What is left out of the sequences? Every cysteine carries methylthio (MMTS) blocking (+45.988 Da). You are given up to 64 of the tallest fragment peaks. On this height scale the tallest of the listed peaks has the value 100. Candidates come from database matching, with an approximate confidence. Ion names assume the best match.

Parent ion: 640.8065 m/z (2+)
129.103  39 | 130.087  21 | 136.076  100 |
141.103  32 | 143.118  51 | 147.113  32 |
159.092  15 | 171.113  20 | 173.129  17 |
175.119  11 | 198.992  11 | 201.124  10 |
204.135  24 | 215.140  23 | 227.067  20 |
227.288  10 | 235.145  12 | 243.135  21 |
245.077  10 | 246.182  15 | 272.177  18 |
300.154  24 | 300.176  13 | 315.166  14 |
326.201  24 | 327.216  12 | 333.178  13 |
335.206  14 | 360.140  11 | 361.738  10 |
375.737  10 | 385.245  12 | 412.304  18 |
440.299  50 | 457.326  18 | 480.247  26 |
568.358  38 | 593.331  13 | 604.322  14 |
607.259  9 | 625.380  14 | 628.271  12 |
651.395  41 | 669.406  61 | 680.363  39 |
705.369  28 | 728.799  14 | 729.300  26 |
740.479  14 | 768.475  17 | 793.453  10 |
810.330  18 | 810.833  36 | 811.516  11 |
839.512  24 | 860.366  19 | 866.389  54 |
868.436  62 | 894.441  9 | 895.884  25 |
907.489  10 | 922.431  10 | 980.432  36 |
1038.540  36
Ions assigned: y1 at 147.113; y2 at 204.135; y3 at 333.178; y4 at 480.247; y5 at 593.331; y6 at 680.363; y7 at 793.453; y8 at 907.489; b2 at 245.077; y1-H2O at 129.103; y1-NH3 at 130.087; y3-H2O at 315.166; b2-H2O at 227.067
Top candidate: EDENLSLFEGK [99%]
Mods: none
Calculated monoisotopic mass: 1279.5932 Da
Error: +4.1 ppm
Bond coverage: 9 of 10
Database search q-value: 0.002
Stretches of unproven order: E1-D2

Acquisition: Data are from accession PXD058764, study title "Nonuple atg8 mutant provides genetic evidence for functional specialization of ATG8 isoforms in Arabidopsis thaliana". Material from Arabidopsis thaliana was analysed. Sample conditions: strain: Col-0; material: seedlings, 7-day-old; extract: streptavidin pull-down of biotinylated proteins, on-bead trypsin digest. The protease used was trypsin. The mass spectrometer used was Orbitrap Exploris 480, with HCD as the fragmentation method.